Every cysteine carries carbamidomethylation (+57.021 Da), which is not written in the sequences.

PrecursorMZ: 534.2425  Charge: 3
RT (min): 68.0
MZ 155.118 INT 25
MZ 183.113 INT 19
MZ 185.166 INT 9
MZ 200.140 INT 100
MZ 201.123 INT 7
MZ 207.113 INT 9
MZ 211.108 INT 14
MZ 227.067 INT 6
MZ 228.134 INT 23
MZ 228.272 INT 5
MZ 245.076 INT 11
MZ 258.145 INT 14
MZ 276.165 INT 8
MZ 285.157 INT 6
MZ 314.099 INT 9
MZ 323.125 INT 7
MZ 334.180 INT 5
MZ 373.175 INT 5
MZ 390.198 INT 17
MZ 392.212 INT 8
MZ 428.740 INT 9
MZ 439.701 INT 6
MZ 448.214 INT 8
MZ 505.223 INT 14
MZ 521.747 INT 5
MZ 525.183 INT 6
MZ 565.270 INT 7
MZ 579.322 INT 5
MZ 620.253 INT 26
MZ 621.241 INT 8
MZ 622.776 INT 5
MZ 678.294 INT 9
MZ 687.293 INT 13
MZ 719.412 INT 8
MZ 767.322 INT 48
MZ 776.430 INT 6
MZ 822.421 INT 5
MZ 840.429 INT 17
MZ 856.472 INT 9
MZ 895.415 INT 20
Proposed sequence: NIEDSFKFDDNEK
Probability: 99%
Lower-ranked matches: none
Molecular formula: C69H101N17O27
Precursor mass error: +0.2 ppm
Fragment ions: 390.198 [y3 +NEK] | 505.223 [y4 +D] | 620.253 [y5 +D] | 767.322 [y6 +F] | 895.415 [y7 +K] | 448.214 [y7++] | 521.747 [y8++ +F] | 565.270 [y9++ +S] | 622.776 [y10++ +D] | 687.293 [y11++ +E] | 228.134 [b2 +NI] | 258.145 [y2-H2O] | 373.175 [y3-NH3] | 439.701 [y7-NH3++] | 678.294 [y11-H2O++] | 211.108 [b2-NH3] | 200.140 [a2] | 227.067 [int(ED-H2O)] | 245.076 [int(ED)]

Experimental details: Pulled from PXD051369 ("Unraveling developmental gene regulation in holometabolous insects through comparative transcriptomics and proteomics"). The biological material was derived from Bombyx mori. Sample conditions: material: whole animal; time: egg, freshly laid (white); stage: egg. Digested with trypsin. Instrument used: Orbitrap Exploris 480. Fragmentation used: HCD.